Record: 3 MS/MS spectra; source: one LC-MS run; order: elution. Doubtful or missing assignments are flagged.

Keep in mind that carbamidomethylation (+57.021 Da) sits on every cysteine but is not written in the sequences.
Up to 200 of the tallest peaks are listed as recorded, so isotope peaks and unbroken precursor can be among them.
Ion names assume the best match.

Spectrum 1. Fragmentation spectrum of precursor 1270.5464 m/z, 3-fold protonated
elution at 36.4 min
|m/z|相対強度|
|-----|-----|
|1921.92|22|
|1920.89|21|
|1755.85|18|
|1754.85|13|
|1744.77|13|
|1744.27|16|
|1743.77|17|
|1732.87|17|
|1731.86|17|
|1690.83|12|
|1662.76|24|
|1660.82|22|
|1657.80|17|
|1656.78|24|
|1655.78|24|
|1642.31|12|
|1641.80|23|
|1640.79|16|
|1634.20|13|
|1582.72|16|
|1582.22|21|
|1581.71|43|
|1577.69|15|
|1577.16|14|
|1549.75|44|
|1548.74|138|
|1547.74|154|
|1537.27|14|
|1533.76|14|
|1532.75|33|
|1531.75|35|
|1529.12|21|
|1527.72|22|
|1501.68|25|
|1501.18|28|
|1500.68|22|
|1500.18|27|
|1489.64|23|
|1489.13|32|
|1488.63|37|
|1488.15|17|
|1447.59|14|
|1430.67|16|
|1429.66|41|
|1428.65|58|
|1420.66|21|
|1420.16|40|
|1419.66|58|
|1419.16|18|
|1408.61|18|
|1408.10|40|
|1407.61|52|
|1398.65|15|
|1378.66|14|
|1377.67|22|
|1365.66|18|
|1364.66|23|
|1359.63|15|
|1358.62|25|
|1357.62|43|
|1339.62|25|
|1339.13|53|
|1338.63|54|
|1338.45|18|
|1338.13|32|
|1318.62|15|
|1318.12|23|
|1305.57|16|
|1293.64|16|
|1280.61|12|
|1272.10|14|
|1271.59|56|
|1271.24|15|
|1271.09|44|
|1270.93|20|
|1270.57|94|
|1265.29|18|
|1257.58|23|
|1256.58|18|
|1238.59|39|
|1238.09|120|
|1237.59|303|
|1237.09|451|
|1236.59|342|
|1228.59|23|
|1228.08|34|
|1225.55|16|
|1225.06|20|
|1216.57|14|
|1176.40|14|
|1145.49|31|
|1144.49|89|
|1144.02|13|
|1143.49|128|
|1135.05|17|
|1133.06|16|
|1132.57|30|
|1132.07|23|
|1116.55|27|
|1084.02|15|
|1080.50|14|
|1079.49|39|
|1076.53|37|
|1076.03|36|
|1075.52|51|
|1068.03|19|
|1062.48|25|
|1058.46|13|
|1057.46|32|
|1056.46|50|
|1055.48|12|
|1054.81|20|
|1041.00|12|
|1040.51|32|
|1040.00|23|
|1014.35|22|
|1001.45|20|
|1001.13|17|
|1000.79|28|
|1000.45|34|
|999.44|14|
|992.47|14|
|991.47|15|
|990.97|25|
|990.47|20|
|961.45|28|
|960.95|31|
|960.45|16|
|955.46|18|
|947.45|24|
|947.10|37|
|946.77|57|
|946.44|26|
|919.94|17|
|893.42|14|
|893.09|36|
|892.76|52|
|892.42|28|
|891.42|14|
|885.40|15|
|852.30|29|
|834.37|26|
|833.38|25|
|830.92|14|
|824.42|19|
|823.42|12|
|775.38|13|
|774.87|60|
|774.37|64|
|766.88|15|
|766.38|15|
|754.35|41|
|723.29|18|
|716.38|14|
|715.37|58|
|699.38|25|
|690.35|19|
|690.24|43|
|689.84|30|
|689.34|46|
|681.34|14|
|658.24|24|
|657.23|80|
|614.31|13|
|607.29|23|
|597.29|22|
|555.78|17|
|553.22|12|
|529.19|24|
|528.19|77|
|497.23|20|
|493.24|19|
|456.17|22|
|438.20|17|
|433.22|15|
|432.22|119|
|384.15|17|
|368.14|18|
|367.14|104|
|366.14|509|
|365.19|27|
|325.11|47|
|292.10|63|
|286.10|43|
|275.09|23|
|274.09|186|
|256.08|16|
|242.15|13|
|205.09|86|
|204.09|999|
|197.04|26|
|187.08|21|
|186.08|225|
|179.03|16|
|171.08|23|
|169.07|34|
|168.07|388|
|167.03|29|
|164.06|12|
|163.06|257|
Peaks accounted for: y3 at 365.19; y4 at 493.24; y5 at 607.29; y6 at 754.35; y7 at 885.40; y9 at 1056.46; y10 at 1143.49; y11 at 1256.58; y12 at 1357.62; y13 at 1428.65; y14 at 1527.72; y15 at 1655.78; y6-CH4SO at 690.35; y10-CH4SO at 1079.49; y13-CH4SO at 1364.66; b4-H2O at 384.15; b5-H2O at 497.23; b6-NH3 at 597.29; b8-NH3 at 824.42; HexNAc-2H2O at 168.07; HexNAc-H2O at 186.08; HexNAc at 204.09; HexHexNAc at 366.14; Hex2HexNAc at 528.19; Y2^3+ at 892.42; Y3^3+ at 946.44; Y4^3+ at 1000.45; Y0^2+ at 1135.05; Y1^2+ at 1236.59; Y2^2+ at 1338.13; Y3^2+ at 1419.16; Y4^2+ at 1500.18; HexNAc-2H2O isotope at 169.07; HexNAc-H2O isotope at 187.08; HexNAc isotope at 205.09; HexHexNAc isotope at 367.14; HexHexNAc 2nd isotope at 368.14; Hex2HexNAc isotope at 529.19; Y2^3+ isotope at 892.76; Y2^3+ 2nd isotope at 893.09; Y2^3+ 3rd isotope at 893.42; Y3^3+ isotope at 946.77; Y3^3+ 2nd isotope at 947.10; Y3^3+ 3rd isotope at 947.45; Y4^3+ isotope at 1000.79; Y4^3+ 2nd isotope at 1001.13; y9 isotope at 1057.46; y9 2nd isotope at 1058.46; y10-CH4SO isotope at 1080.50; y10 isotope at 1144.49; y10 2nd isotope at 1145.49; Y1^2+ isotope at 1237.09; Y1^2+ 2nd isotope at 1237.59; Y1^2+ 3rd isotope at 1238.09; y11 isotope at 1257.58; Y2^2+ isotope at 1338.63; Y2^2+ 2nd isotope at 1339.13; Y2^2+ 3rd isotope at 1339.62; y12 isotope at 1358.62; y12 2nd isotope at 1359.63; y13-CH4SO isotope at 1365.66; Y3^2+ isotope at 1419.66; Y3^2+ 2nd isotope at 1420.16; Y3^2+ 3rd isotope at 1420.66; y13 isotope at 1429.66; y13 2nd isotope at 1430.67; Y4^2+ isotope at 1500.68; Y4^2+ 2nd isotope at 1501.18; Y4^2+ 3rd isotope at 1501.68; y15 isotope at 1656.78
Proposed sequence: ENGTLVQVATISGNMFNQM[Oxidation]AK with an N-glycan of about 1541 Da, composition not settled
Confidence in the match: fairly high

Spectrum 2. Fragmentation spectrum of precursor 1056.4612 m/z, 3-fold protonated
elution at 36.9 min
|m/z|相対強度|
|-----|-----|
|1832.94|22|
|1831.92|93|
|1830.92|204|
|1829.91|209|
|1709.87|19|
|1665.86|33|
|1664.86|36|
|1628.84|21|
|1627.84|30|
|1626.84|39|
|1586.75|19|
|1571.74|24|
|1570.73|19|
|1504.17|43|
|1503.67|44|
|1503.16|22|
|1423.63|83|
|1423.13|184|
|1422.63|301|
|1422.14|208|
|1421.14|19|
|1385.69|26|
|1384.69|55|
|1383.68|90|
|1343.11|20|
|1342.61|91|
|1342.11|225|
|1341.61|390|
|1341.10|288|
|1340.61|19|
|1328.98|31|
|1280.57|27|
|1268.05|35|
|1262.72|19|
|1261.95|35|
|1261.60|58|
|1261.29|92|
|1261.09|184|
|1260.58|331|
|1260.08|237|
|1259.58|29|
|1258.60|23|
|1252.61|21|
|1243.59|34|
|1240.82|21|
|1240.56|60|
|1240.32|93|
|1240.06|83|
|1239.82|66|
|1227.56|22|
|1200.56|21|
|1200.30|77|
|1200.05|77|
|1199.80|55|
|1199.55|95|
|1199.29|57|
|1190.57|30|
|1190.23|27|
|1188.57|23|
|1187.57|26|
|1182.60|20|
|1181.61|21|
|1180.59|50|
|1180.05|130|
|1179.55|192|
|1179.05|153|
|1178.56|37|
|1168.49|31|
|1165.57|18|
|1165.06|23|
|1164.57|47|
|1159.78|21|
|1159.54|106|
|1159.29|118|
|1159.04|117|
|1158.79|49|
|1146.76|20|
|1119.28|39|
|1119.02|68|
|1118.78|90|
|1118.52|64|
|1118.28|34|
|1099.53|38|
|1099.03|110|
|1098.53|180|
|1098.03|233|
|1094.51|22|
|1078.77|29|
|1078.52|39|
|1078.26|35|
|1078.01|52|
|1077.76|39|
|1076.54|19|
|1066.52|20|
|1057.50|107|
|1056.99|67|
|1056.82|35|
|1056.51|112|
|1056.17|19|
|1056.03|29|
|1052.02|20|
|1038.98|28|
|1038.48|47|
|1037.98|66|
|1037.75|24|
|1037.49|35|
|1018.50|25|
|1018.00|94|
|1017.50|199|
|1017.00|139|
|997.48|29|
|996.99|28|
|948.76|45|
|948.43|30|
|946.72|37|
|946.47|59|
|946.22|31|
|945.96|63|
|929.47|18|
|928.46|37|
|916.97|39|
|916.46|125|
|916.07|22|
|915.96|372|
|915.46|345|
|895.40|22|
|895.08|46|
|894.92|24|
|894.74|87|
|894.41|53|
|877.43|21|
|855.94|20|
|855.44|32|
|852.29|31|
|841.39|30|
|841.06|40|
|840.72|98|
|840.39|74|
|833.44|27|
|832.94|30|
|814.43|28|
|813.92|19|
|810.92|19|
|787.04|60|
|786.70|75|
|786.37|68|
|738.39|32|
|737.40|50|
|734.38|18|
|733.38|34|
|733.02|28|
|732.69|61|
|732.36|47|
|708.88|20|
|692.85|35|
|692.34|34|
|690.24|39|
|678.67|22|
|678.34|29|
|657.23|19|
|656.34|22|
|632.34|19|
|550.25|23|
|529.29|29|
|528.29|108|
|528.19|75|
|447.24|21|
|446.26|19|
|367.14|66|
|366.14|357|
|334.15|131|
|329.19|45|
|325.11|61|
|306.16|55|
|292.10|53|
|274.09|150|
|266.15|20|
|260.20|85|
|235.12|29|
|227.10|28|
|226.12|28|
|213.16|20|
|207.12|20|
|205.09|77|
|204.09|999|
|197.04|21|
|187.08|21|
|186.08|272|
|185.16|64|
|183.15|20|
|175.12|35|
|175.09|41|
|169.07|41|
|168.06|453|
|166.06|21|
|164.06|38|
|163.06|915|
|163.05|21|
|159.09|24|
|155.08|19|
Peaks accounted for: y2 at 260.20; y6 at 733.38; y10 at 1180.59; b2 at 334.15; b3 at 447.24; b10 at 1252.61; y7-H2O at 814.43; b7-NH3 at 877.43; b9-NH3 at 1164.57; b12-NH3^2+ at 732.36; a2 at 306.16; HexNAc-2H2O at 168.06; HexNAc-H2O at 186.08; HexNAc at 204.09; HexHexNAc at 366.14; Hex2HexNAc at 528.19; Y2^3+ at 678.34; Y4^3+ at 786.37; Y5^3+ at 840.39; Y1^2+ at 915.46; Y2^2+ at 1017.00; Y3^2+ at 1098.03; Y4^2+ at 1179.05; Y5^2+ at 1260.08; Y0 at 1626.84; Y1 at 1829.91; internal PH-CO at 207.12; internal PH at 235.12; imm(W) at 159.09; HexNAc-2H2O isotope at 169.07; HexNAc-H2O isotope at 187.08; HexNAc isotope at 205.09; HexHexNAc isotope at 367.14; Y2^3+ isotope at 678.67; y6 isotope at 734.38; Y4^3+ isotope at 786.70; Y4^3+ 2nd isotope at 787.04; Y5^3+ isotope at 840.72; Y5^3+ 2nd isotope at 841.06; Y5^3+ 3rd isotope at 841.39; Y1^2+ isotope at 915.96; Y1^2+ 2nd isotope at 916.46; Y1^2+ 3rd isotope at 916.97; Y2^2+ isotope at 1017.50; Y2^2+ 2nd isotope at 1018.00; Y2^2+ 3rd isotope at 1018.50; Y3^2+ isotope at 1098.53; Y3^2+ 2nd isotope at 1099.03; Y3^2+ 3rd isotope at 1099.53; b9-NH3 isotope at 1165.57; Y4^2+ isotope at 1179.55; Y4^2+ 2nd isotope at 1180.05; Y5^2+ isotope at 1260.58; Y5^2+ 2nd isotope at 1261.09; Y0 isotope at 1627.84; Y0 2nd isotope at 1628.84; Y1 isotope at 1830.92; Y1 2nd isotope at 1831.92; Y1 3rd isotope at 1832.94
Proposed sequence: FWLPHNVTWADLK plus an N-glycan near 1541 Da; its composition is open
Confidence in the match: fairly high

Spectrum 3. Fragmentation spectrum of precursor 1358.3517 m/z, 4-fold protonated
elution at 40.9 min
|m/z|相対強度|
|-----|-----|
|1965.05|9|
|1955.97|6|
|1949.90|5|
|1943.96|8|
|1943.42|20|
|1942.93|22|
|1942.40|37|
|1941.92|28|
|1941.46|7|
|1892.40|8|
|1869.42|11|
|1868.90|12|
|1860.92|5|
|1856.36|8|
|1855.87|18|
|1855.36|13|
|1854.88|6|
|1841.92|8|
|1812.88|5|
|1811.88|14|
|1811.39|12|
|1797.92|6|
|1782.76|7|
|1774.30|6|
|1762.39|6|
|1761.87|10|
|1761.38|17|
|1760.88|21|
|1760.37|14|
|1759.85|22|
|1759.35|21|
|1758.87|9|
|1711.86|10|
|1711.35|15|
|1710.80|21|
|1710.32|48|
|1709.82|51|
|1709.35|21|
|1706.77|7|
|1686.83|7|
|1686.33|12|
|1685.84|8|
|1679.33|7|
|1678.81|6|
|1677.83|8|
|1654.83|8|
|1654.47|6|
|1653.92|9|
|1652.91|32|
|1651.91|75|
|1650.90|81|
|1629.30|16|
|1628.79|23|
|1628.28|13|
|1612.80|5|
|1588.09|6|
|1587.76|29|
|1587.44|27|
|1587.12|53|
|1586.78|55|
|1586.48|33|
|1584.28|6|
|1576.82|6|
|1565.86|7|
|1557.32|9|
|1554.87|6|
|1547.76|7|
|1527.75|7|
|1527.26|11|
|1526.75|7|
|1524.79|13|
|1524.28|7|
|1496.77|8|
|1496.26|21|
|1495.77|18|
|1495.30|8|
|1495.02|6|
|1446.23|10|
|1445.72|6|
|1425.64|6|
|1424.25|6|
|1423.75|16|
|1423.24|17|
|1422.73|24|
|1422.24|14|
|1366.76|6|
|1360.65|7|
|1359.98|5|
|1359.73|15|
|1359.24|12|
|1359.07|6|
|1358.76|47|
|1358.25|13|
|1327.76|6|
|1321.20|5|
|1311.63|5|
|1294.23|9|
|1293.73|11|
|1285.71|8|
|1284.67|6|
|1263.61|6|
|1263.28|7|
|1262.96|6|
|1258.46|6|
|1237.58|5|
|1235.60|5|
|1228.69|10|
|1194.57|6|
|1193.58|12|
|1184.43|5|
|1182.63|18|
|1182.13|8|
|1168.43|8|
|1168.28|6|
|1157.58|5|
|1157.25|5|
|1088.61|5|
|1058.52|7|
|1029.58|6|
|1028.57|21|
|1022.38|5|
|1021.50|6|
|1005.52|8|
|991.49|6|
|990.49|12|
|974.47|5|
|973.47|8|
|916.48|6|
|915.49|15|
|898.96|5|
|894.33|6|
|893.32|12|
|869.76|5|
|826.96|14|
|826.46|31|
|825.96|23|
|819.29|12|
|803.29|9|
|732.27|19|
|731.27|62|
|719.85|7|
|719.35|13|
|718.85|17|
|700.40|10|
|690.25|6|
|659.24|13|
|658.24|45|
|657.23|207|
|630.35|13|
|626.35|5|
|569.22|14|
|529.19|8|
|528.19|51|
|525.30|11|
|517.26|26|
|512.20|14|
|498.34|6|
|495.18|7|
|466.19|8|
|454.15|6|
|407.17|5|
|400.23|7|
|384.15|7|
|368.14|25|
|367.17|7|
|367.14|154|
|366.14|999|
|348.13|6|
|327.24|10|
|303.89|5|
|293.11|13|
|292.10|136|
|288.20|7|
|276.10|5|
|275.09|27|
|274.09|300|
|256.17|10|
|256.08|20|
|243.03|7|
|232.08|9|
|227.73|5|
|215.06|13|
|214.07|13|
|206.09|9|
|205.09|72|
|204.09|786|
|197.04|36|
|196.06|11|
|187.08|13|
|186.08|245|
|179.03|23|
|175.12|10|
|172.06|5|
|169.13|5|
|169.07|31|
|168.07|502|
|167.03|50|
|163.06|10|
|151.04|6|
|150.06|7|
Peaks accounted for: none
Proposed sequence: unknown

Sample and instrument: enzyme=trypsin. Ions fragmented via HCD.